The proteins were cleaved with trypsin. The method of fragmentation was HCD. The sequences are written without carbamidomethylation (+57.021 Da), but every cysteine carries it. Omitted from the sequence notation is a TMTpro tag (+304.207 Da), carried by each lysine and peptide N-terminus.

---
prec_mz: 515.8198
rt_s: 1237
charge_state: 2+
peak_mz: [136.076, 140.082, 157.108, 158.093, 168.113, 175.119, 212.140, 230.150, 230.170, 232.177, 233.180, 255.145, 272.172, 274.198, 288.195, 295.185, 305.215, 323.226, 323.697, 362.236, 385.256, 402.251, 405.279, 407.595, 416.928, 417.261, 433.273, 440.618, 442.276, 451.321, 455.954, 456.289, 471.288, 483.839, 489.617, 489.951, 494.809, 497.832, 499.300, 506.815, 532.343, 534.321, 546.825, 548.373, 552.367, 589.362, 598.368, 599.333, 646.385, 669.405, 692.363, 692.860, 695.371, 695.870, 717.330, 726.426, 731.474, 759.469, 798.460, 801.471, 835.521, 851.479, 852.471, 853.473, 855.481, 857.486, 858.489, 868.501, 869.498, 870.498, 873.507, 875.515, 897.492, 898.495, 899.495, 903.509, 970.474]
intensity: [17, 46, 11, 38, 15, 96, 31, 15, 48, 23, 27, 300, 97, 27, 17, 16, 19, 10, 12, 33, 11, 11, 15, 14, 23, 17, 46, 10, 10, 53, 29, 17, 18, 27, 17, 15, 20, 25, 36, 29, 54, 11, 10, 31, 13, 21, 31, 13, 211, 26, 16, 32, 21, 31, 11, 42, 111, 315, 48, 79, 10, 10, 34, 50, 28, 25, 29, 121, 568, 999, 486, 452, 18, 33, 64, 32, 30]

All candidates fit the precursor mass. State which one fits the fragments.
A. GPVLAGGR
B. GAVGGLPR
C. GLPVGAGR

The answer is GAVGGLPR, option B. Matched b and y ions per candidate: 3 for A, 13 for B and 3 for C.

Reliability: 99%
Ions assigned: 157.108: y1-H2O; 158.093: y1-NH3; 175.119: y1; 255.145: y2-NH3; 272.172: y2; 305.215: intact tag; 362.236: b1; 385.256: y3; 405.279: a2; 433.273: b2; 442.276: y4; 499.300: y5; 506.815: precursor-H2O^2; 532.343: b3; 589.362: b4; 598.368: y6; 646.385: b5; 669.405: y7; 731.474: a6; 759.469: b6